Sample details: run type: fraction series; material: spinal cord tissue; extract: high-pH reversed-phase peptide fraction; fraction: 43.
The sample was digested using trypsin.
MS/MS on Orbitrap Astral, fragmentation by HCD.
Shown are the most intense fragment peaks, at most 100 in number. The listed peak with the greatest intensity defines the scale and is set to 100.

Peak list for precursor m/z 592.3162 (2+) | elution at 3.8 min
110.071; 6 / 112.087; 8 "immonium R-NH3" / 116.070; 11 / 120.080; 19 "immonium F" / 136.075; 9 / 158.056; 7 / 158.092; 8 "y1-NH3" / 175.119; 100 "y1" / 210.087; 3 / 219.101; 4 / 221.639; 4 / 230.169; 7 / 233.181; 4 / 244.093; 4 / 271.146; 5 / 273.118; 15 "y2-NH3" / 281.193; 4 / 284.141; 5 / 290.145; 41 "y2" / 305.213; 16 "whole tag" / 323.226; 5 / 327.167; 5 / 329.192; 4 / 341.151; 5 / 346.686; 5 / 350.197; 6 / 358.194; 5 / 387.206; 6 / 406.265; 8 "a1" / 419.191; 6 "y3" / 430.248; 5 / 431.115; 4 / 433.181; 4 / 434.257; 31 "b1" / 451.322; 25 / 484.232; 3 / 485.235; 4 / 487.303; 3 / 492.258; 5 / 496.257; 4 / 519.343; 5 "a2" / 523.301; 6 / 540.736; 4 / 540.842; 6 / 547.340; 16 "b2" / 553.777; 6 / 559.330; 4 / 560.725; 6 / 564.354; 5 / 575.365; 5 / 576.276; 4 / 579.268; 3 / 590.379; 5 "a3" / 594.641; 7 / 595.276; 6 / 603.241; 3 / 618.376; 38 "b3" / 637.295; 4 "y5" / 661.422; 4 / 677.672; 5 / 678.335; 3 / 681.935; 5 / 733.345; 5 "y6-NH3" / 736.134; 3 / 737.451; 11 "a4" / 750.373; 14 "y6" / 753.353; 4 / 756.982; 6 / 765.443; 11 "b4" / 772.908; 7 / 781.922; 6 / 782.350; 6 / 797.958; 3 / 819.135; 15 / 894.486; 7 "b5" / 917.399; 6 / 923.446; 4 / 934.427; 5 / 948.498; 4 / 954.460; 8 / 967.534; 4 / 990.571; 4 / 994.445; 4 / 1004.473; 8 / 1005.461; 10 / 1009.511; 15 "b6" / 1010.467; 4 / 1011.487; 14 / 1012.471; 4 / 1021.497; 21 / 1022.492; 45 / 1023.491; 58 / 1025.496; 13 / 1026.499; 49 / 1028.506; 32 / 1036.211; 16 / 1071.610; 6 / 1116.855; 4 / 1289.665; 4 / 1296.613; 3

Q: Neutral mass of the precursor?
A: Taking the proton mass 1.00728 off the m/z and then multiplying by 2 gives 1182.618 Da.

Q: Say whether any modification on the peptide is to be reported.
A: Yes. To be listed: a TMTpro tag on the N-terminus.

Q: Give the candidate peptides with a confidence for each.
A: [TMTpro]-EIAFEDR
Probability: 98%

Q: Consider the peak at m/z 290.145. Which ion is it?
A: The peak at m/z 290.145 belongs to y2, i.e. the last 2 residues (DR), charge 1+.

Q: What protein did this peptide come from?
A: Filamin-C (FLNC, Q14315), residues 2358 to 2364.